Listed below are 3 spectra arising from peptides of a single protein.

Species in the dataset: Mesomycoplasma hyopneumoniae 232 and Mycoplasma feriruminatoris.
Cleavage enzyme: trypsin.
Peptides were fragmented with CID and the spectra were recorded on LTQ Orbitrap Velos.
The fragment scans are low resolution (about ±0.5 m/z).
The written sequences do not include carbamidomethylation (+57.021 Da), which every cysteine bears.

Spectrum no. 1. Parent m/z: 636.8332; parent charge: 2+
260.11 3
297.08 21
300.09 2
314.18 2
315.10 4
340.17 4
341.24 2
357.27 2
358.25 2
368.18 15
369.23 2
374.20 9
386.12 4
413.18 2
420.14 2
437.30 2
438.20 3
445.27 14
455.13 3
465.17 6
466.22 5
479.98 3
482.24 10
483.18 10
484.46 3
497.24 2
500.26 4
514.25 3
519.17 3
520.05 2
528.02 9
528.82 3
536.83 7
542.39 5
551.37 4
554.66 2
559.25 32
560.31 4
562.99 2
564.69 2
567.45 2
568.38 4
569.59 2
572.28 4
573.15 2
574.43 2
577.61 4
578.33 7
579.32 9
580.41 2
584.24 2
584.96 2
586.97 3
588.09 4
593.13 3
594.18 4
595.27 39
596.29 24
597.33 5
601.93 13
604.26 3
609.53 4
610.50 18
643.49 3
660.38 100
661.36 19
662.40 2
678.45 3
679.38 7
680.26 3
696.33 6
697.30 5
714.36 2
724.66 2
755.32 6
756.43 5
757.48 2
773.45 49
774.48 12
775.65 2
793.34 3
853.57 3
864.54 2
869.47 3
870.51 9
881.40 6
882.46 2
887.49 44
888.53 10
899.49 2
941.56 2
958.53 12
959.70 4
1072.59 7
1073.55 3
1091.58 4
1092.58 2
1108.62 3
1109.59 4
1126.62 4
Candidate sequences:
  EANANLTNANLK (confidence 0.99)
Peak identities:
260.11  y2
297.08  b3-H2O
315.10  b3
358.25  a4
368.18  b4-H2O
374.20  y3
386.12  b4
445.27  y4
482.24  b5-H2O
500.26  b5
528.02  y10-H2O^2
559.25  y5
560.31  y5 M+1
595.27  b6-H2O
660.38  y6
661.36  y6 M+1
696.33  b7-H2O
714.36  b7
773.45  y7
774.48  y7 M+1
869.47  y8-H2O
870.51  y8-NH3
881.40  b9-H2O
887.49  y8
888.53  y8 M+1
899.49  b9
941.56  y9-NH3
958.53  y9
959.70  y9 M+1
1072.59  y10
1073.55  y10 M+1
1108.62  b11-H2O
1109.59  b11-NH3

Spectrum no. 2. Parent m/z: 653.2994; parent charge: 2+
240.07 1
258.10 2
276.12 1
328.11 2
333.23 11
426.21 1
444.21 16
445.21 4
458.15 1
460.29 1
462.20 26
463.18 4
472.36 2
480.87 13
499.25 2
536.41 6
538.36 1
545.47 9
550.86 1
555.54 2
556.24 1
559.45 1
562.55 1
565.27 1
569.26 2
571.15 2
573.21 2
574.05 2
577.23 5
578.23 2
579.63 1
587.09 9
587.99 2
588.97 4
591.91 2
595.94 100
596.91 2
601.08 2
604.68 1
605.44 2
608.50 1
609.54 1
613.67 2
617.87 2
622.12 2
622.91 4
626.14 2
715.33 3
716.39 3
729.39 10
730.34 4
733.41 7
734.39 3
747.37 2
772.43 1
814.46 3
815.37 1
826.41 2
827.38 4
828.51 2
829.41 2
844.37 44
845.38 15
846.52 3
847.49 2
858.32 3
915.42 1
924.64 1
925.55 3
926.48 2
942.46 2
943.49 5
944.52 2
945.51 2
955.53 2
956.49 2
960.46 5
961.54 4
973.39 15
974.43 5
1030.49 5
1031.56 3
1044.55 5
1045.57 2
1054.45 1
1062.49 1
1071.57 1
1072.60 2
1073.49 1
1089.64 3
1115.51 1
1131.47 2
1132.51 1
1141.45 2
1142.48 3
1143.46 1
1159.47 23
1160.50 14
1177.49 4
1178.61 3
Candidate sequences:
  DTENLRDEGEK (confidence 0.99)
Peak identities:
258.10  y2-H2O
328.11  b3-H2O
333.23  y3
444.21  y4-H2O
462.20  y4
463.18  y4 M+1
480.87  y8^2
545.47  y9^2
573.21  b5
577.23  y5
578.23  y5 M+1
595.94  y10^2
715.33  y6-H2O
729.39  b6
730.34  b6 M+1
733.41  y6
734.39  y6 M+1
826.41  b7-H2O
827.38  b7-NH3
844.37  b7
845.38  b7 M+1
943.49  y8-NH3
944.52  y8-NH3 M+1
960.46  y8
961.54  y8 M+1
973.39  b8
974.43  b8 M+1
1030.49  b9
1031.56  b9 M+1
1089.64  y9
1141.45  b10-H2O
1142.48  b10-NH3
1143.46  b10-NH3 M+1
1159.47  b10
1160.50  b10 M+1

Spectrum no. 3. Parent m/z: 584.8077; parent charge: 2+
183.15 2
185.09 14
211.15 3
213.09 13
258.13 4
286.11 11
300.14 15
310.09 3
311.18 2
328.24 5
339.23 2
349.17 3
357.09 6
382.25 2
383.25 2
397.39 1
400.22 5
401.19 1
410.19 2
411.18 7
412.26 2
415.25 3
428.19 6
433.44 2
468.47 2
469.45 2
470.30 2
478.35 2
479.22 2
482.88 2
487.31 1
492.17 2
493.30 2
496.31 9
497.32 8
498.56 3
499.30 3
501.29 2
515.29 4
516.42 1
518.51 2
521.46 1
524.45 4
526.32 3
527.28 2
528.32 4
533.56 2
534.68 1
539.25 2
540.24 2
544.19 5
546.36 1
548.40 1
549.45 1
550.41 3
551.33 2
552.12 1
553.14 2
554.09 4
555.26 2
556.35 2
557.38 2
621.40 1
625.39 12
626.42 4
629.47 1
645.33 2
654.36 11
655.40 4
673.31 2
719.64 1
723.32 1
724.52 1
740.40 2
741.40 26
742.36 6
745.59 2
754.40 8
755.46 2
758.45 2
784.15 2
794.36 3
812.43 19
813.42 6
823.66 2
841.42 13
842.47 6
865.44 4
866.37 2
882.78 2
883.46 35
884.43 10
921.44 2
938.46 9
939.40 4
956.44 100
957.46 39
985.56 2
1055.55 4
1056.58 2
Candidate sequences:
  LVDSETLTYK (confidence 0.99)
Peak identities:
185.09  a2
213.09  b2
300.14  a3
328.24  b3
411.18  y3
412.26  y3 M+1
415.25  b4
526.32  b5-H2O
528.32  y9^2
544.19  b5
625.39  y5
626.42  y5 M+1
740.40  b7-H2O
754.40  y6
755.46  y6 M+1
841.42  y7
842.47  y7 M+1
938.46  y8-H2O
956.44  y8
957.46  y8 M+1
1055.55  y9
1056.58  y9 M+1

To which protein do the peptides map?
DUF2130 domain-containing protein (mhp285, Q601B7, Mesomycoplasma hyopneumoniae).

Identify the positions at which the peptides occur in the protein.
LVDSETLTYK (12-21), EANANLTNANLK (155-166), DTENLRDEGEK (306-316).

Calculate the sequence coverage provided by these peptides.
The peptides include 33 of the 520 residues of the protein (6%).